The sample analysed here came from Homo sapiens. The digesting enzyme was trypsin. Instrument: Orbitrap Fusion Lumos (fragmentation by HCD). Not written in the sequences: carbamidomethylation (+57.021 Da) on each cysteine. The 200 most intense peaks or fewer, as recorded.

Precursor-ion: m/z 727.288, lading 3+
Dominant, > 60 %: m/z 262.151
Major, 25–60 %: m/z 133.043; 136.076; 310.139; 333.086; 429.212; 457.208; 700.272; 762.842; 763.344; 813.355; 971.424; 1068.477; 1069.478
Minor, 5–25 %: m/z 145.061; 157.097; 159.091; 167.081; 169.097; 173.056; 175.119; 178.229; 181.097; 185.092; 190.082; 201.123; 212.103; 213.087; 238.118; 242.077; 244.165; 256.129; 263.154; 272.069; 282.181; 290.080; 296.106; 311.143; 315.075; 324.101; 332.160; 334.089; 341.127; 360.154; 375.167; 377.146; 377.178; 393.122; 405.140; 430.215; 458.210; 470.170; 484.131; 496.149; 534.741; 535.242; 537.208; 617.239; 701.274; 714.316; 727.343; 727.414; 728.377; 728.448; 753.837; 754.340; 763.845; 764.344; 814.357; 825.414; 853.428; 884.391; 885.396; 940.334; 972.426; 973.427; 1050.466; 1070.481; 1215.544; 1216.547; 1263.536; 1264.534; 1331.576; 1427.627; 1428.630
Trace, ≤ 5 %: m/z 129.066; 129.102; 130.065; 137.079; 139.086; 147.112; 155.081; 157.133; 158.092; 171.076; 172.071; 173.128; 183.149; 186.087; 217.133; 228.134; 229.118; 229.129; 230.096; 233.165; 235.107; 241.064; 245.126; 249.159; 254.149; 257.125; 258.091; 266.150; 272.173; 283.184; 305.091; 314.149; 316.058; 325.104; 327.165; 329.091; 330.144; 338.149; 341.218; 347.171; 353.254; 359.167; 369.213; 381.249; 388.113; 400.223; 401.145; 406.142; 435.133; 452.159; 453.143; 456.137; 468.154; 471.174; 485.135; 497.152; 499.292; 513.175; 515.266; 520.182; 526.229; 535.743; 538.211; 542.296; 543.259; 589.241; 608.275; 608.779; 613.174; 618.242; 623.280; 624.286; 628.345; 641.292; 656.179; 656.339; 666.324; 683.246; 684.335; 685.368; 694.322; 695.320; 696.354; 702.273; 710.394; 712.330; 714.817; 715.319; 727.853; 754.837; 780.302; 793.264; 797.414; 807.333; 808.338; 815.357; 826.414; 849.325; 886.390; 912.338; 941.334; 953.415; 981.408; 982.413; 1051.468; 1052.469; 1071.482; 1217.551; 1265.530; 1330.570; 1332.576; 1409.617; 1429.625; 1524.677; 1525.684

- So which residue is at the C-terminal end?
  Arginine, written R.

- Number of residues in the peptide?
  Residue count: 17.

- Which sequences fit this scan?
  [Carbamyl]-ECYCPPDFPSALYCDSR - 0.90

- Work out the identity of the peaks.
  133.043 = Imm-C(cam); 136.076 = Imm-Y; 137.079 = Imm-Y 13C; 145.061 = a1; 157.097 = internal PS-CO; 158.092 = y1-NH3; 167.081 = internal PS-H2O; 173.056 = b1; 175.119 = y1; 185.092 = internal PS; 213.087 = internal PD; 230.096 = internal CP-CO; 238.118 = internal PSA-H2O; 245.126 = y2-NH3; 256.129 = internal PSA; 258.091 = internal CP; 262.151 = y2; 263.154 = y2 13C; 296.106 = internal CY-CO; 305.091 = a2; 310.139 = internal PPD; 311.143 = internal PPD 13C; 314.149 = internal FPS-H2O; 315.075 = b2-H2O; 324.101 = internal CY; 325.104 = internal CY 13C; 332.160 = internal FPS; 333.086 = b2; 334.089 = b2 13C; 359.167 = y3-H2O; 360.154 = y3-NH3; 369.213 = internal PSAL; 377.178 = y3; 457.208 = internal PPDF; 458.210 = internal PPDF 13C; 468.154 = a3; 470.170 = internal CPPD; 471.174 = internal CPPD 13C; 484.131 = internal CYC; 485.135 = internal CYC 13C; 496.149 = b3; 497.152 = b3 13C; 520.182 = y4-NH3; 526.229 = y9-NH3(2+); 534.741 = y9(2+); 535.242 = y9(2+) 13C; 535.743 = y9(2+) 13C2; 537.208 = y4; 538.211 = y4 13C; 608.275 = y10(2+); 608.779 = y10(2+) 13C; 641.292 = internal PPDFPS; 656.179 = b4; 683.246 = y5-NH3; 700.272 = y5; 701.274 = y5 13C; 702.273 = y5 13C2; 714.316 = y12(2+); 714.817 = y12(2+) 13C; 715.319 = y12(2+) 13C2; 753.837 = y13-H2O(2+); 754.340 = y13-H2O(2+) 13C; 754.837 = y13-H2O(2+) 13C2; 762.842 = y13(2+); 763.344 = y13(2+) 13C; 763.845 = y13(2+) 13C2; 764.344 = y13(2+) 13C3; 813.355 = y6; 814.357 = y6 13C; 815.357 = y6 13C2; 884.391 = y7; 885.396 = y7 13C; 953.415 = y8-H2O; 971.424 = y8; 972.426 = y8 13C; 973.427 = y8 13C2; 1050.466 = y9-H2O; 1051.468 = y9-H2O 13C; 1052.469 = y9-H2O 13C2; 1068.477 = y9; 1069.478 = y9 13C; 1070.481 = y9 13C2; 1071.482 = y9 13C3; 1215.544 = y10; 1216.547 = y10 13C; 1217.551 = y10 13C2; 1330.570 = y11; 1331.576 = y11 13C; 1332.576 = y11 13C2; 1409.617 = y12-H2O; 1427.627 = y12; 1428.630 = y12 13C; 1429.625 = y12 13C2; 1524.677 = y13; 1525.684 = y13 13C

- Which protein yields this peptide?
  Prolargin (PRELP, P51888), residues 76 to 92.